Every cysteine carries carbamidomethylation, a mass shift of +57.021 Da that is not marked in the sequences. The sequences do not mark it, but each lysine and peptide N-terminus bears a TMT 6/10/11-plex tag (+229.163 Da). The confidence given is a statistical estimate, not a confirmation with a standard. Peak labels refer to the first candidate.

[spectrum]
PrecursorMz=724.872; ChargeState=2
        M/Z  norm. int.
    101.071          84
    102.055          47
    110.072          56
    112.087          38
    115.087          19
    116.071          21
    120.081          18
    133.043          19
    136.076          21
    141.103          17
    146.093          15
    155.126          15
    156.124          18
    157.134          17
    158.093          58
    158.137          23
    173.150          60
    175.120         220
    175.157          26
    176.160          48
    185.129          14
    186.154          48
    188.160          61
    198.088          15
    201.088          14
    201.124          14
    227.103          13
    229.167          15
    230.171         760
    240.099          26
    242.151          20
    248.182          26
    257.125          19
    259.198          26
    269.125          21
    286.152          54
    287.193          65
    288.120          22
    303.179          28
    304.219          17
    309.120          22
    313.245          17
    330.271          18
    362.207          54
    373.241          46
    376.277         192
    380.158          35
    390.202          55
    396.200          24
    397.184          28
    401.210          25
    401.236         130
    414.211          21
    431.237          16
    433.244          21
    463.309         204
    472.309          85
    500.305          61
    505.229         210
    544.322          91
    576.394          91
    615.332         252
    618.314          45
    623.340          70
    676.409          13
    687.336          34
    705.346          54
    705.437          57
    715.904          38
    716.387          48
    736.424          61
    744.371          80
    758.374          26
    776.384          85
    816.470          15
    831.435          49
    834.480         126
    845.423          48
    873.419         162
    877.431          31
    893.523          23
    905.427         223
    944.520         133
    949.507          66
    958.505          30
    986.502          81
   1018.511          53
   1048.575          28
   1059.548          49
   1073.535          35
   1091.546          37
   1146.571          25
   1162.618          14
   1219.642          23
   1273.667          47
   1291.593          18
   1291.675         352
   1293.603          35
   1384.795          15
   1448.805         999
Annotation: 175.120 y(1) +R, 303.179 y(2) +Q, 431.237 y(3) +Q, 544.322 y(4) +I, 831.435 y(7) +SAE, 944.520 y(8) +I, 1059.548 y(9) +D, 390.202 b(1) +C, 505.229 b(2) +D, 618.314 b(3) +I, 705.346 b(4) +S, 776.384 b(5) +A, 905.427 b(6) +E, 1018.511 b(7) +I, 1146.571 b(8) +Q, 158.093 y(1)-NH3, 286.152 y(2)-NH3, 414.211 y(3)-NH3, 687.336 b(4)-H2O, 758.374 b(5)-H2O, 362.207 a(1), 877.431 a(6), 288.120 int SAE, 101.071 imm(Q), 102.055 imm(E), 112.087 imm(R-NH3), 133.043 imm(C(cam)), 230.171 tag ion
Candidate sequences:
#1 CDISAEIQQR (secure)
Mods: only the fixed ones; Calculated monoisotopic mass: 1447.7292 Da; Share of listed intensity explained: 36%; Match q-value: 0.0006; Source protein: Protein PML (PML, P29590); Protein positions: 227-236; Taxon: Homo sapiens; Measured neutral mass: 1447.729 Da; Order not fixed by the main ion series: none

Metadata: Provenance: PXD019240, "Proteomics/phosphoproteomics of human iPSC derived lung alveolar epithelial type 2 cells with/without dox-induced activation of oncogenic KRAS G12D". Derived from Homo sapiens. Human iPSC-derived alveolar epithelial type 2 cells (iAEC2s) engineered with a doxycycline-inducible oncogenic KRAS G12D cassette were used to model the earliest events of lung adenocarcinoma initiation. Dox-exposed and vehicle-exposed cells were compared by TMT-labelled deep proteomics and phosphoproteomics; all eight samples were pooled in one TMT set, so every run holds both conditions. The sample: strain: iPSC line with NKX2-1 GFP and SFTPC tdTomato reporters; material: iPSC-derived alveolar epithelial type 2 cells; genotype: doxycycline-inducible KRAS G12D in AAVS1; extract: whole proteome; tmt mix: doxycycline vs vehicle. Enzymatic digestion was performed using trypsin. Acquisition was done on Q Exactive HF-X. The software merged each recognised isotope cluster into one peak at charge 1.